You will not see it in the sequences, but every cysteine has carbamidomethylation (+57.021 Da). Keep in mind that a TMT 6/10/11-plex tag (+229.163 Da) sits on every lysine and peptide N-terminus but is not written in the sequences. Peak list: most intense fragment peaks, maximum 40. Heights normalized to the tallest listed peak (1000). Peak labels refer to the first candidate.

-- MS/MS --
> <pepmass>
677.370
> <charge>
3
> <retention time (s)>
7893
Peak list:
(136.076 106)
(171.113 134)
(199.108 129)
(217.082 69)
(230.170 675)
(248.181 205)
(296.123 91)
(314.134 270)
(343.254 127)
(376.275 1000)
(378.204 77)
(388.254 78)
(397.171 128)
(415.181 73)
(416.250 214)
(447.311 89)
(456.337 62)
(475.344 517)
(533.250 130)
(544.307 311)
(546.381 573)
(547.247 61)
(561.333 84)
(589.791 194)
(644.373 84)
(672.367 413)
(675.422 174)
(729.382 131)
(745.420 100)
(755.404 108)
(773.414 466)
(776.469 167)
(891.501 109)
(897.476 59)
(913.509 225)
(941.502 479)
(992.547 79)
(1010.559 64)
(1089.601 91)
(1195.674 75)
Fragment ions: y1 = 376.275 | y2 = 475.344 | y3 = 546.381 | y4 = 675.422 | y5 = 776.469 | y6 = 891.501 | y7 = 992.547 | y8 = 1089.601 | b1 = 416.250 | b2 = 544.307 | b3 = 672.367 | b4 = 773.414 | b6 = 941.502 | b4-H2O = 755.404 | a1 = 388.254 | a3 = 644.373 | a4 = 745.420 | a6 = 913.509 | int AV = 171.113 | int TP = 199.108 | int TD = 217.082 | int PTD-H2O = 296.123 | int PTD = 314.134 | int PTDT = 415.181 | whole tag = 230.170
Top hit: WQQTPAPTDTEAVK
Match confidence: 99%
Formula: C85[13C]8H146N20[15N]2O28
Matched intensity: 81%
Backbone bonds with an ion: 12 of 13
Protein's organism: Homo sapiens
Order taken from the database: P5-A6

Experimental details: The sample originates from Homo sapiens. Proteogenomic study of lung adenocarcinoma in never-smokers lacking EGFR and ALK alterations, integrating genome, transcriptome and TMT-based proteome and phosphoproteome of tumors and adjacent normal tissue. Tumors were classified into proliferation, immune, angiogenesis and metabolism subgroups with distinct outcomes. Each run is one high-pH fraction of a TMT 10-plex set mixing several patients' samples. Recorded for this sample: material: lung tissue; clinical group: never-smoker lung adenocarcinoma without EGFR or ALK alteration; extract: tryptic peptides, high-pH reversed-phase fraction, global proteome; fraction: 15. Protease for the digest: trypsin. Spectra were recorded on Q Exactive using HCD fragmentation.